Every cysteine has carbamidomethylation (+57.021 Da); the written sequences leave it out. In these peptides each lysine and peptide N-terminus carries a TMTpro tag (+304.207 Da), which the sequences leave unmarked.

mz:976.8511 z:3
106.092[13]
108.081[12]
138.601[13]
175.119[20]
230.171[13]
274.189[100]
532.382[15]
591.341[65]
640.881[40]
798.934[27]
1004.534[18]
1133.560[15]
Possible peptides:
* KWEEVMANAQETGNLVMDVR 0.90
Modifications: only the fixed ones
Mass error: +6.3 ppm
Share of listed intensity explained: 81%
Backbone bonds with an ion: 7 of 19
Taxon: Mus musculus
Neutral mass: 2927.531 Da
Marked peaks: y1 at 175.119, y2 at 274.189, b4^2+ at 591.341, b5^2+ at 640.881, b8^2+ at 798.934, y9 at 1004.534, y10 at 1133.560

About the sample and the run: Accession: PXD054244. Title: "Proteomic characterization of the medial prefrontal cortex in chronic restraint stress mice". Species sampled: Mus musculus. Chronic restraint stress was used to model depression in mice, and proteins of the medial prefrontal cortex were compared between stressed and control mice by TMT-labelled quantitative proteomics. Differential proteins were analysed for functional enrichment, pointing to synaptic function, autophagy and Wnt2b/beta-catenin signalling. Sample details: material: medial prefrontal cortex. Protease for the digest: trypsin. Note that the instrument was Orbitrap Fusion Lumos.